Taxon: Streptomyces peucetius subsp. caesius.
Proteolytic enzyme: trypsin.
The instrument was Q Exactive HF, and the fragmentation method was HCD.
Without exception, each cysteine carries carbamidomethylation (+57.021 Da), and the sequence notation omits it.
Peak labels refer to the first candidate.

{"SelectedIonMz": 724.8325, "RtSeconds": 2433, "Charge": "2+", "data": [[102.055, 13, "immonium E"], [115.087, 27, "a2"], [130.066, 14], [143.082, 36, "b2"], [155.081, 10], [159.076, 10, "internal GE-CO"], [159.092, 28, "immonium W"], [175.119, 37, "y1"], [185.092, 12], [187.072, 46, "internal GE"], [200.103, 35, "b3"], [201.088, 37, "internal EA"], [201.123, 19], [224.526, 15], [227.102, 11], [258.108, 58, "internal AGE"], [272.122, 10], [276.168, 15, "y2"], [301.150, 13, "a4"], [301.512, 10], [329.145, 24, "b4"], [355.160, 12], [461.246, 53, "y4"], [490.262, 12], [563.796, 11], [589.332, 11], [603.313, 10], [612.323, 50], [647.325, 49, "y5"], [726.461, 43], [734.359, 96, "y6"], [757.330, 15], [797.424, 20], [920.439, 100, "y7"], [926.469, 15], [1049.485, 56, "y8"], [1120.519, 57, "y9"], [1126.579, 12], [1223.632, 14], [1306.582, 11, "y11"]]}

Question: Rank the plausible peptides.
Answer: AAGEAEWSWGQTR [99%]

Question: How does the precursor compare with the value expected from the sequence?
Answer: The computed m/z is 724.8313; the error is therefore +1.7 ppm.

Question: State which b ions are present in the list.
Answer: b2, b3 and b4.